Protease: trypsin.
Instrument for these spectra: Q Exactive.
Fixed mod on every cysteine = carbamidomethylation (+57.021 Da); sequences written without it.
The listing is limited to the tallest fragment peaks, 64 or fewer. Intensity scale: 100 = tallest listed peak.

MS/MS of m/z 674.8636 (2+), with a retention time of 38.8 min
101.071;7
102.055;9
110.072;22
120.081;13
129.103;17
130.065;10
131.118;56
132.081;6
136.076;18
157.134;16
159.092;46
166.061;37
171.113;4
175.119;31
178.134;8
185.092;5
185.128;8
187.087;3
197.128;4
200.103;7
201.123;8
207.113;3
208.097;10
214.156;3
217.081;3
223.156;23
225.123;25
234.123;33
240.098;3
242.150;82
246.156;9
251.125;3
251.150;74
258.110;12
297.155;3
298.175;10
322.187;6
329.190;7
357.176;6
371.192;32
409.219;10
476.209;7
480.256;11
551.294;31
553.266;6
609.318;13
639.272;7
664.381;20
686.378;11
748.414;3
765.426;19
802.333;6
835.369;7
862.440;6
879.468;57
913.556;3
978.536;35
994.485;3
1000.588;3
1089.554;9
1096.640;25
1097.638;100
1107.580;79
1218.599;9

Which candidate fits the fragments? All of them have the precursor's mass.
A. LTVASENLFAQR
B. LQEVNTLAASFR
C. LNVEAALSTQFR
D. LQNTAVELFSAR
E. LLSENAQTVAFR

Option B: LQEVNTLAASFR. For the b and y ions, the match counts are 2 for A, 12 for B, 3 for C, 5 for D and 2 for E.

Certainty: very strong
Explained peaks:
* 101.07 = imm(Q)
* 102.06 = imm(E)
* 120.08 = imm(F)
* 157.13 = int(LA-CO)
* 175.12 = y1+
* 185.13 = int(LA)
* 214.16 = a2+
* 225.12 = b2-NH3+
* 240.10 = int(QE-H2O)
* 242.15 = b2+
* 258.11 = int(QE)
* 322.19 = y2+
* 357.18 = int(QEV)
* 371.19 = b3+
* 409.22 = y3+
* 480.26 = y4+
* 551.29 = y5+
* 609.32 = y11-H2O++
* 664.38 = y6+
* 765.43 = y7+
* 862.44 = y8-NH3+
* 879.47 = y8+
* 978.54 = y9+
* 1107.58 = y10+